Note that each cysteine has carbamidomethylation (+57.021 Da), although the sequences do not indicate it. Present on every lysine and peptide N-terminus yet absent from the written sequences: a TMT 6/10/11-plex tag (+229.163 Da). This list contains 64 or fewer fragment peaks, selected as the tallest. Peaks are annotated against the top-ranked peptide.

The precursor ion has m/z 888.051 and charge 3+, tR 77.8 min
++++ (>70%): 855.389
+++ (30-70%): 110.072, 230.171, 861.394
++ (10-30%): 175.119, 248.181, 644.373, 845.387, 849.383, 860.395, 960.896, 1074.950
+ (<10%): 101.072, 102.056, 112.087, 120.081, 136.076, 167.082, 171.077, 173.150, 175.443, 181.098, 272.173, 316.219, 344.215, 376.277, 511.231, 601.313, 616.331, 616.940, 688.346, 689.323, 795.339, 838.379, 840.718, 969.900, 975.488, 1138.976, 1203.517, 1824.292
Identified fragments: 175.12 y1, 644.37 y5, 344.22 b1, 601.31 b3, 845.39 b5, 1203.52 b8, 795.34 b11²⁺, 975.49 y8-H3PO4, 860.40 y14-H3PO4²⁺, 960.90 b14-H3PO4²⁺, 1074.95 b16-H3PO4²⁺, 1138.98 b17-H3PO4²⁺, 316.22 a1, 855.39 p-H3PO4³⁺, 101.07 imm. Q, 102.06 imm. E, 112.09 imm. R-NH3, 120.08 imm. F, 230.17 tag ion
Sequences that fit:
* NQEEDCTPRDDFS(+79.97)DVEQLR (98%)
PTMs: phosphorylation on S13
Cleavages seen: 7 of 18
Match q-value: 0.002
Order not shown by the fragments: Q2-E3, E4-D5, C6-P8, R9-D11, F12-D14, V15-L18

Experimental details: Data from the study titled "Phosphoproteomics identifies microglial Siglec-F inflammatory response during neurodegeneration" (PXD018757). This sample is of Mus musculus origin. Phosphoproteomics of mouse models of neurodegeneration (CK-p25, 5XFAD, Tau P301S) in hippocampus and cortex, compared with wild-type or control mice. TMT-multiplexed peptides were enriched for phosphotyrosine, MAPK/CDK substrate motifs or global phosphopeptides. The sample: method: TMT labelled, phosphopeptide enrichment, LC-MS/MS. Proteolytic enzyme: trypsin. Ion dissociation was performed by HCD.